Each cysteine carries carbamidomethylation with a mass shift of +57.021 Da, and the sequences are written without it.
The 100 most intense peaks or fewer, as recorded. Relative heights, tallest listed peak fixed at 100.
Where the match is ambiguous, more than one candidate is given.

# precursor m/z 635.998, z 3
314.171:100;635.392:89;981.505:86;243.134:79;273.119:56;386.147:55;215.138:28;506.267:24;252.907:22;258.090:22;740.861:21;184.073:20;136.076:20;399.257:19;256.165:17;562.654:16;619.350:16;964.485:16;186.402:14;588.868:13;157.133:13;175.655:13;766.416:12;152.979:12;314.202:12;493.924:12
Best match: LEAIPCQISQFIDLMK
Chance of being right: 90%
Modifications: only the fixed ones | Monoisotopic mass: 1904.9740 Da | Protein match: DUF885 domain-containing protein (NEMVEDRAFT_v1g203154, A7RWF4) | Residues: 122-137 | Species: Nematostella vectensis | Order taken from the database: L1-E2, I4-I8, S9-Q10, D13-K16
Fragment matches: 215.138 a2, 243.134 b2, 258.090 PC internal, 314.171 b3, 386.147 PCQ internal, 506.267 y4, 619.350 y5, 766.416 y6, 964.485 y8-17, 981.505 y8

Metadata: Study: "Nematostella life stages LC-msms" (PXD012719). The origin of the sample is Nematostella vectensis. The digestion used trypsin. MS used: Q Exactive. Fragments with a clear isotope pattern were recalculated as singly charged ions.